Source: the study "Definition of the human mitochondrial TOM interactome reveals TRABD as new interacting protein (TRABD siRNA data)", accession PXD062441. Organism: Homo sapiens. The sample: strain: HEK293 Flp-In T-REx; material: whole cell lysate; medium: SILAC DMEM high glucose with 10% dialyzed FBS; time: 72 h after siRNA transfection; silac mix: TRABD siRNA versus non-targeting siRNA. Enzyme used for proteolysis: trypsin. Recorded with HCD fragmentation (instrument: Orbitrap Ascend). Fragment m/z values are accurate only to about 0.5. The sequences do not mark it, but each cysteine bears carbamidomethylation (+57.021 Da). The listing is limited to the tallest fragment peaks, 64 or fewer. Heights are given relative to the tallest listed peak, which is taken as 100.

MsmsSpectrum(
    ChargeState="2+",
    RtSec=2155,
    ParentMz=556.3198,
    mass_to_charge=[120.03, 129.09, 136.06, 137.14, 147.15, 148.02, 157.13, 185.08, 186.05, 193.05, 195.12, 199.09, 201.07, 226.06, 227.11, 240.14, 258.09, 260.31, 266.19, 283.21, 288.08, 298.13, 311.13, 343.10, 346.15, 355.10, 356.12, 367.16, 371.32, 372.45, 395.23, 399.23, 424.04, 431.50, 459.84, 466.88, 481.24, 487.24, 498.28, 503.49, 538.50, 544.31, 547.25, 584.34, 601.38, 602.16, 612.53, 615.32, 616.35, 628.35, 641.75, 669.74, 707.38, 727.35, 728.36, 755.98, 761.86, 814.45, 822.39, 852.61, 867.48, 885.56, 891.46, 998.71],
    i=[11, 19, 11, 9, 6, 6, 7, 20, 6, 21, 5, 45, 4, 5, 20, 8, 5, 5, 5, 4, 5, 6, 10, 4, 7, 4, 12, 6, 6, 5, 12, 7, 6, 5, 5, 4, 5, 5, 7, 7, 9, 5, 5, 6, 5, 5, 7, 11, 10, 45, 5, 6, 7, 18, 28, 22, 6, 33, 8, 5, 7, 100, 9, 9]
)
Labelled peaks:
| m/z | ion |
|---|---|
| 185.08 | y1 +R(+10) |
| 628.35 | y6 |
| 727.35 | y7 +V |
| 814.45 | y8 +S |
| 885.56 | y9 +A |
| 998.71 | y10 +I |
| 227.11 | b2 +LI |
| 298.13 | b3 +A |
| 612.53 | b7 |
| 395.23 | y3-H2O |
| 867.48 | y9-H2O |
| 367.16 | b4-H2O |
| 199.09 | a2 |
Possible peptides:
  LIASVAGSVER(+10), probability 0.99
Mods: a heavy SILAC label on R11
Elemental formula: C41[13C]6H84N10[15N]4O16
Theoretical neutral mass: 1110.6272 Da
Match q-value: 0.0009
Protein: Exosome complex component RRP4 (EXOSC2, Q13868)
Protein positions: 52-62
Organism: Homo sapiens
Observed mass: 1110.625 Da